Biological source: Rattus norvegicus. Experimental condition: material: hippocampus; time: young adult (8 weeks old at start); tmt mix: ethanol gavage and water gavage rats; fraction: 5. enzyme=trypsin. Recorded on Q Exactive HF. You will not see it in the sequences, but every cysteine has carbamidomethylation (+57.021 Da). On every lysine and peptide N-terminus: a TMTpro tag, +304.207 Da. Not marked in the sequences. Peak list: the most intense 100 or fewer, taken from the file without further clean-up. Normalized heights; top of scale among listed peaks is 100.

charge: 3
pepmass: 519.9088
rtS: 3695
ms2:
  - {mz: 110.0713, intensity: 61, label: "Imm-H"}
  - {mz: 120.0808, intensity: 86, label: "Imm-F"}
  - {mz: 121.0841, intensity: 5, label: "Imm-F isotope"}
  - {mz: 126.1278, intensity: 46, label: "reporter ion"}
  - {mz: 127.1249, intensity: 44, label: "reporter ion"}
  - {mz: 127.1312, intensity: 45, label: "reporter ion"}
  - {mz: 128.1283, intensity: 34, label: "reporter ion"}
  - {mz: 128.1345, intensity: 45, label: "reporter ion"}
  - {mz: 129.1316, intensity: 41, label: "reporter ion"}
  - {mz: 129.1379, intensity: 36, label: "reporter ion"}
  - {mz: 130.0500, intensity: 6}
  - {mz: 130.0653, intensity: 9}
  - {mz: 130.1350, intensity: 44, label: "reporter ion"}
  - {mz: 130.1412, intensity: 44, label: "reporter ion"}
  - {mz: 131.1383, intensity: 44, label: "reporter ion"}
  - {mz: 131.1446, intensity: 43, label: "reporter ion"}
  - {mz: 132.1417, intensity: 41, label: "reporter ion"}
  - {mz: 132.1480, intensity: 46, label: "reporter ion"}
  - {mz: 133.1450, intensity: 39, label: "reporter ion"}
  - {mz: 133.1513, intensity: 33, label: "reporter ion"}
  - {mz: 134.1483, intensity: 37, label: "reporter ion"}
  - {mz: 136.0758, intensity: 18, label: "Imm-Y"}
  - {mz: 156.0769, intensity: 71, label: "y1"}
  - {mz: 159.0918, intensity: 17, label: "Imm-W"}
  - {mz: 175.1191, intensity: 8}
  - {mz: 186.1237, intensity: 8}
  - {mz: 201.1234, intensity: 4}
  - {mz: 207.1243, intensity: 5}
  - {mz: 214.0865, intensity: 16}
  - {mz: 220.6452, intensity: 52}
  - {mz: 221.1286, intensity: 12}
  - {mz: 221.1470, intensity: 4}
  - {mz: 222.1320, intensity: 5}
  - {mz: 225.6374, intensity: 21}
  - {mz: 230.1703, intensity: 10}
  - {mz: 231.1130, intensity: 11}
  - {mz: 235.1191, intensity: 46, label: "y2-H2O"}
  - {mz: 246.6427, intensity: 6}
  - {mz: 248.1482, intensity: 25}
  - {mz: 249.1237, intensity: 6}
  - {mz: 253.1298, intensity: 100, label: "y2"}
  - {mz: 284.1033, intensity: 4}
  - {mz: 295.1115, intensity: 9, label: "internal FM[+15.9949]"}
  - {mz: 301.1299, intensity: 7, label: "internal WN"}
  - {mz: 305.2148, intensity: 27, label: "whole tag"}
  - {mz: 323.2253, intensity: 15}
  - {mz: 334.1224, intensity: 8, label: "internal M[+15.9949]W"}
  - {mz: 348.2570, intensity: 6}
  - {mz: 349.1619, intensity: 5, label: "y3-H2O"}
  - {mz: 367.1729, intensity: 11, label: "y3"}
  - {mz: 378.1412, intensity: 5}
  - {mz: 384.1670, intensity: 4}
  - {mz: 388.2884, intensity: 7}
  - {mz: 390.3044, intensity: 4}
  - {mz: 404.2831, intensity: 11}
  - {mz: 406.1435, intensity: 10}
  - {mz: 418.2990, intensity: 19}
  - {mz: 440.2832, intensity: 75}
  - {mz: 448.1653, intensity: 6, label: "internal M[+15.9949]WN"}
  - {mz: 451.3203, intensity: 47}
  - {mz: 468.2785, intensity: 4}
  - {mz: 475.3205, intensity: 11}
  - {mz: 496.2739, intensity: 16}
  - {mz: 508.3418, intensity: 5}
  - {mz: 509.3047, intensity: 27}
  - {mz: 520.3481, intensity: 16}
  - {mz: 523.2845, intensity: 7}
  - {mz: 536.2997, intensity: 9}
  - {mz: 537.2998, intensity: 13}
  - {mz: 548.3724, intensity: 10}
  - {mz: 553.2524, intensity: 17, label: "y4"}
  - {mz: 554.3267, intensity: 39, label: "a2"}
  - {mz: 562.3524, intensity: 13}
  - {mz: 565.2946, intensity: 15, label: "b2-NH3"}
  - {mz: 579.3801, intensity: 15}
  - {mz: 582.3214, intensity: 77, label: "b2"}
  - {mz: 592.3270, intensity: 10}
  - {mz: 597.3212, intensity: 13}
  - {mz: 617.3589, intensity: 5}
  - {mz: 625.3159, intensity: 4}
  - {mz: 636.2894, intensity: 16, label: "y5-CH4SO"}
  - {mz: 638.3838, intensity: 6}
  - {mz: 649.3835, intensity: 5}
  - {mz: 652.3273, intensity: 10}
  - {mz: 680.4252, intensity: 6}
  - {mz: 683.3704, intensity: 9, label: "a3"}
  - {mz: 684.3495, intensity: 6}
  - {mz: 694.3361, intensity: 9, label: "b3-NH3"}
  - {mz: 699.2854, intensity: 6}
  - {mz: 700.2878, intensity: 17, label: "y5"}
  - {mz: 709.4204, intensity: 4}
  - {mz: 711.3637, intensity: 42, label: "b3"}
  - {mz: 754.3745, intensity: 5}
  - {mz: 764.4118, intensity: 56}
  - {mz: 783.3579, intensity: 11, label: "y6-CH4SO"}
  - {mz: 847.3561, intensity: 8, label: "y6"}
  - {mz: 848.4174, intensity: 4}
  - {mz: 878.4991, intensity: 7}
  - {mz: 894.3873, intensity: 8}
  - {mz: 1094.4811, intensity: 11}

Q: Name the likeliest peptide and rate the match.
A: NYEFM[+15.9949]WNPH 95%

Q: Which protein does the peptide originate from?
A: Creatine kinase B-type (Ckb, P07335), residues 268 to 276.

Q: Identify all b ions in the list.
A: b2 and b3.

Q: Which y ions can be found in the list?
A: y1, y2, y3, y4, y5 and y6.